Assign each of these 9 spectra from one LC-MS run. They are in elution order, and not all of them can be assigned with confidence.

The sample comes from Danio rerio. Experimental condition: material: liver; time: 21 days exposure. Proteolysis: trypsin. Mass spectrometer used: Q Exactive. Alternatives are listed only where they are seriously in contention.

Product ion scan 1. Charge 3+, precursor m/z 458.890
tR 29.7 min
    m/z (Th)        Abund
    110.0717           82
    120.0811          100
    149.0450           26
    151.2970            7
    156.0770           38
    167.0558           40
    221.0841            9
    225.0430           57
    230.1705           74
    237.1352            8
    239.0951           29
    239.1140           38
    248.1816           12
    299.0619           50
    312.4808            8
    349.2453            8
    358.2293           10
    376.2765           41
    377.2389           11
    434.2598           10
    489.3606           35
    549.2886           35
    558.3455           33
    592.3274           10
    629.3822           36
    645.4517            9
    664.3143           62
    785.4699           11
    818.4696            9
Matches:
#1 [+229.1629]-FGDDAFTHVH (confidence 0.98)
Backbone bonds with an ion: 5 of 9
Termini: one end was not made by the enzyme
Residues the ladder does not order: A5-V9
Annotation: 110.0717 imm H; 120.0811 imm F; 156.0770 y1; 230.1705 whole tag; 237.1352 y2-H2O; 349.2453 a1; 377.2389 b1; 434.2598 b2; 549.2886 b3; 664.3143 b4

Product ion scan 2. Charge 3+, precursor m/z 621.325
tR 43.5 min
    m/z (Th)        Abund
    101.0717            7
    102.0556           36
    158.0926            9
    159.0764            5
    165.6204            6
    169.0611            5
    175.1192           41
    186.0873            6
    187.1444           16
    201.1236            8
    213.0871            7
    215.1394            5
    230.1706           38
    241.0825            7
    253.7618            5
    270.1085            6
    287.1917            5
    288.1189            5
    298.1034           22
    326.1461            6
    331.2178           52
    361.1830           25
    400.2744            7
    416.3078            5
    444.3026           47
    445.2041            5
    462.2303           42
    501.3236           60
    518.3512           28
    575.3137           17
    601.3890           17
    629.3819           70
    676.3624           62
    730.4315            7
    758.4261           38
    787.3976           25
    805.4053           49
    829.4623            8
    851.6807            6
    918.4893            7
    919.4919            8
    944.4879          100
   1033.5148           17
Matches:
#1 [+229.1629]-TIGQEADIETLTGER (confidence 0.99)
Backbone bonds with an ion: 13 of 14
Termini: one end was not made by the enzyme
Residues the ladder does not order: G13-E14
Annotation: 101.0717 imm Q; 102.0556 imm E; 158.0926 y1-NH3; 159.0764 int(TG); 175.1192 y1; 186.0873 int(GQ); 187.1444 int(TL-CO); 215.1394 int(TL); 230.1706 whole tag; 270.1085 int(TGE-H2O); 288.1189 int(TGE); 331.2178 b1; 361.1830 y3; 416.3078 a2; 444.3026 b2; 445.2041 y4-NH3; 462.2303 y4; 501.3236 b3; 575.3137 y5; 601.3890 a4; 629.3819 b4; 676.3624 y6; 730.4315 a5; 758.4261 b5; 787.3976 y7-H2O; 805.4053 y7; 829.4623 b6; 918.4893 y8; 919.4919 y8 13C; 944.4879 b7; 1033.5148 y9

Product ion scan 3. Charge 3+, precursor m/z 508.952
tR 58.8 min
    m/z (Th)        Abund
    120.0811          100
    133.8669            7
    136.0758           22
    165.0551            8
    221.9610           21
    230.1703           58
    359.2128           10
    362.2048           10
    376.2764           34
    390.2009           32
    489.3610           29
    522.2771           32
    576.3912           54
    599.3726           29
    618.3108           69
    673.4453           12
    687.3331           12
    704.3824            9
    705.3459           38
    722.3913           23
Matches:
#1 [+229.1629]-C[+57.0215]LDSFPSLK[+229.1629] (confidence 0.99)
Backbone bonds with an ion: 7 of 8
Termini: one end was not made by the enzyme
Residues the ladder does not order: L2-D3
Annotation: 120.0811 imm F; 230.1703 whole tag; 362.2048 a1; 376.2764 y1; 390.2009 b1; 489.3610 y2; 576.3912 y3; 618.3108 b3; 673.4453 y4; 687.3331 b4-H2O; 705.3459 b4

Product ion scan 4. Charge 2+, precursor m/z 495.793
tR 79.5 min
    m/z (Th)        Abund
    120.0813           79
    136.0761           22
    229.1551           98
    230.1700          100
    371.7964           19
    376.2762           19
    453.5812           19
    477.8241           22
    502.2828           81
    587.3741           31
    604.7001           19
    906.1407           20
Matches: not identified

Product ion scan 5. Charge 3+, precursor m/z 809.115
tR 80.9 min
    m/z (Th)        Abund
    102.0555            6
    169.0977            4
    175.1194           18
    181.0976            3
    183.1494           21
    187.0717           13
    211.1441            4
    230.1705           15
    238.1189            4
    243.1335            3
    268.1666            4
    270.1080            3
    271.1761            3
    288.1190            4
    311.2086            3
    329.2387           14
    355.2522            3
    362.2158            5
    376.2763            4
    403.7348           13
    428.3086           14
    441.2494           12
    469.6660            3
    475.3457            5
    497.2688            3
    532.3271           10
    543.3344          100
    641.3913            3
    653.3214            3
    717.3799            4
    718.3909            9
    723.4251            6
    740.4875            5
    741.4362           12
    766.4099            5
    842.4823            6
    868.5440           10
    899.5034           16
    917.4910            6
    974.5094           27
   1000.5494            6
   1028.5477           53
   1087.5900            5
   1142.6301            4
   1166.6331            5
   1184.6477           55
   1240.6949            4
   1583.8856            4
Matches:
#1 [+229.1629]-VVDPTTGEIVPLGAQGELMIR at M+1 (confidence 0.99)
Backbone bonds with an ion: 14 of 20
Residues the ladder does not order: P4-T5, I9-V10, A14-Q15, G16-E17, L18-I20
Annotation: 102.0555 imm E; 175.1194 y1; 183.1494 int(PL-CO); 187.0717 int(GE); 211.1441 int(PL); 230.1705 whole tag; 243.1335 int(EI); 268.1666 int(PLG); 270.1080 int(TGE-H2O); 271.1761 y2-NH3; 288.1190 int(TGE); 329.2387 b1; 428.3086 b2; 532.3271 y4; 543.3344 b3; 718.3909 y6; 723.4251 b5-H2O; 741.4362 b5; 842.4823 b6; 899.5034 b7; 917.4910 y8; 974.5094 y9; 1000.5494 a8; 1028.5477 b8; 1087.5900 y10; 1166.6331 y11-H2O; 1184.6477 y11; 1240.6949 b10

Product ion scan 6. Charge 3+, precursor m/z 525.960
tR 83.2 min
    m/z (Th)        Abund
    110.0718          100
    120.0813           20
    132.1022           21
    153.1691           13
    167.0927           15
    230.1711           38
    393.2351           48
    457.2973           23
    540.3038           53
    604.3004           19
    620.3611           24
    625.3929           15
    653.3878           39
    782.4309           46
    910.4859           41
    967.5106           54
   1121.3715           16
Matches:
#1 [+229.1629]-YFIEQGHNILL (confidence 0.99)
Backbone bonds with an ion: 7 of 10
Termini: one end was not made by the enzyme
Residues the ladder does not order: H7-L10
Annotation: 110.0718 imm H; 120.0813 imm F; 132.1022 y1; 230.1711 whole tag; 393.2351 b1; 540.3038 b2; 625.3929 a3; 653.3878 b3; 782.4309 b4; 910.4859 b5; 967.5106 b6

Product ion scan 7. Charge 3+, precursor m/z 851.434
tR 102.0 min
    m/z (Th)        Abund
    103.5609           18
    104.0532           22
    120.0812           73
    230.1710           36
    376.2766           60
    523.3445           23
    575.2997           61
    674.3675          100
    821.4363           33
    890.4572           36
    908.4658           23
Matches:
#1 [+229.1629]-GSSNVFSMFEQSQIQEFK[+229.1629] at M+1 (confidence 0.90)
Backbone bonds with an ion: 6 of 17
Residues the ladder does not order: G1-N4, M8-E16
Annotation: 104.0532 imm M; 120.0812 imm F; 230.1710 whole tag; 376.2766 y1; 523.3445 y2; 575.2997 b4; 674.3675 b5; 821.4363 b6; 890.4572 b7-H2O; 908.4658 b7

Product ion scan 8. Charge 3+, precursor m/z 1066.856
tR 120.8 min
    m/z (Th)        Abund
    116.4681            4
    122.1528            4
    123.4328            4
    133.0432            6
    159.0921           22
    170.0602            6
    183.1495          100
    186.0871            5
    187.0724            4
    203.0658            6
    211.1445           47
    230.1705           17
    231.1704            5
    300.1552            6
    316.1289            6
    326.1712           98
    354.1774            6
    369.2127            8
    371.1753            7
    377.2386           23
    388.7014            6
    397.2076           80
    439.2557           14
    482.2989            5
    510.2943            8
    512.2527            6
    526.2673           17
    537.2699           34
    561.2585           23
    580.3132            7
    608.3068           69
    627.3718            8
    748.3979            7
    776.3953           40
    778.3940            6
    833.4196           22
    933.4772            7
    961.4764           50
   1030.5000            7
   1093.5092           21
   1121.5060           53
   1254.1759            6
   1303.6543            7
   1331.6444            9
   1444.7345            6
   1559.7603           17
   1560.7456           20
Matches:
#1 [+229.1629]-FC[+57.0215]APAGQC[+57.0215]PIIDPLWESDEGVPIDAIV (confidence 0.90)
Backbone bonds with an ion: 12 of 26
Termini: one end was not made by the enzyme
Residues the ladder does not order: P4-A5, P9-I10, P13-V21, P22-A25, I26-V27
Annotation: 133.0432 imm C(cam); 159.0921 imm W; 230.1705 whole tag; 231.1704 y2; 300.1552 int(IDA); 326.1712 int(IDP); 354.1774 int(PAGQ); 371.1753 int(C[+57.0215]PI); 377.2386 b1; 397.2076 int(PIDA); 439.2557 int(PIID); 510.2943 int(PIDAI); 512.2527 int(DPLW); 526.2673 int(PLWE); 537.2699 b2; 580.3132 a3; 608.3068 b3; 627.3718 y6; 748.3979 a5; 776.3953 b5; 833.4196 b6; 933.4772 a7; 961.4764 b7; 1093.5092 a8; 1121.5060 b8; 1303.6543 a10; 1331.6444 b10; 1444.7345 b11; 1559.7603 b12

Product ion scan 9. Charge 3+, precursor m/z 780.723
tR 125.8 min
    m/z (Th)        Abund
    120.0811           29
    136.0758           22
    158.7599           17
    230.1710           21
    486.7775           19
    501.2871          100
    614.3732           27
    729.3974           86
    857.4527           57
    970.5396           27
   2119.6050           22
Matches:
#1 [+229.1629]-GVDLDQLLDMSYEQLMQL (confidence 0.90)
Backbone bonds with an ion: 5 of 17
Termini: one end was not made by the enzyme
Residues the ladder does not order: G1-D3, L8-L18
Annotation: 136.0758 imm Y; 230.1710 whole tag; 501.2871 b3; 614.3732 b4; 729.3974 b5; 857.4527 b6; 970.5396 b7